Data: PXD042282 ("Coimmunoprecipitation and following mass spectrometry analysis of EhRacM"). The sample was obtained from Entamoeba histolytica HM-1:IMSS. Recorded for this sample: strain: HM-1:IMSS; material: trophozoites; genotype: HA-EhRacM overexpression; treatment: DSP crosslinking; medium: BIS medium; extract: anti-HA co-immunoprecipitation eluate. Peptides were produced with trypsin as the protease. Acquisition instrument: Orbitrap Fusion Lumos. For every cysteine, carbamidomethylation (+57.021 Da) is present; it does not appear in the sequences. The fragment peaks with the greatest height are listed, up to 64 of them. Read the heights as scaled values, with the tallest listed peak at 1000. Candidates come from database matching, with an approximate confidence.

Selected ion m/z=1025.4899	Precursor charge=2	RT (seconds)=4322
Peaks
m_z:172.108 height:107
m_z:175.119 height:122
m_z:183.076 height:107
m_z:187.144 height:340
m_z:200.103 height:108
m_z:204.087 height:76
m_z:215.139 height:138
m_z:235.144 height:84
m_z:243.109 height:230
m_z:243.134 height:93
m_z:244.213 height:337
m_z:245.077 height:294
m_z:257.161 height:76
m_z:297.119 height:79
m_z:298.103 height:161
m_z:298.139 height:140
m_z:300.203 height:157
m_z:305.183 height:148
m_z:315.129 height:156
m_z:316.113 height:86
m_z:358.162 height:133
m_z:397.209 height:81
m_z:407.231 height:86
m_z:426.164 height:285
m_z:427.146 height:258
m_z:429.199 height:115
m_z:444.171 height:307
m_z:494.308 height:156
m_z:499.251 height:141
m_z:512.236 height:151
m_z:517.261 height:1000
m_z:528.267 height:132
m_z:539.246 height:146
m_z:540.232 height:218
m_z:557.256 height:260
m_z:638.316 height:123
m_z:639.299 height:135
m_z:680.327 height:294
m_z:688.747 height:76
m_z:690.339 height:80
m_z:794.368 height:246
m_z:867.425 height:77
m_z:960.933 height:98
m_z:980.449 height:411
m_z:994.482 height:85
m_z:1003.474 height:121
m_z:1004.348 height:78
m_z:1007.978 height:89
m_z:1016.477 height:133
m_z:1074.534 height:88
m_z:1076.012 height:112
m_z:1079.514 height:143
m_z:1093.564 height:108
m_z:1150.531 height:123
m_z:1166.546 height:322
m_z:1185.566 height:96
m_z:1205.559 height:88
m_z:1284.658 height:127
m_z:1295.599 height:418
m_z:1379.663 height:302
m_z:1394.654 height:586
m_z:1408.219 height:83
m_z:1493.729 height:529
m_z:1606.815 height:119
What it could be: {"QADEIVVESVWNYPDGTK": "near certain"}
Mods: none; Molecular formula: C91H136N22O32; Error: -1.9 ppm; Explained intensity: 66%; Cleavages seen: 13 of 17; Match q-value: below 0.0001; Protein: CBM20 domain-containing protein (EHI_107050, C4M146); Protein positions: 84-101; Residues the ladder does not order: Q1-A2, P14-D15, G16-K18
Annotated peaks: 172.108 is a(2); 183.076 is b(2)-NH3; 200.103 is b(2); 215.139 is internal EI-CO; 243.134 is internal EI; 245.077 is internal DE; 297.119 is b(3)-H2O; 298.103 is b(3)-NH3; 305.183 is y(3); 315.129 is b(3); 316.113 is internal ADE; 358.162 is internal DEI; 426.164 is b(4)-H2O; 427.146 is b(4)-NH3; 429.199 is internal ADEI; 444.171 is b(4); 499.251 is y(5)-H2O; 517.261 is y(5); 539.246 is b(5)-H2O; 540.232 is b(5)-NH3; 557.256 is b(5); 638.316 is b(6)-H2O; 639.299 is b(6)-NH3; 680.327 is y(6); 794.368 is y(7); 980.449 is y(8); 1016.477 is p-H2O²⁺; 1079.514 is y(9); 1166.546 is y(10); 1295.599 is y(11); 1394.654 is y(12); 1493.729 is y(13); 1606.815 is y(14)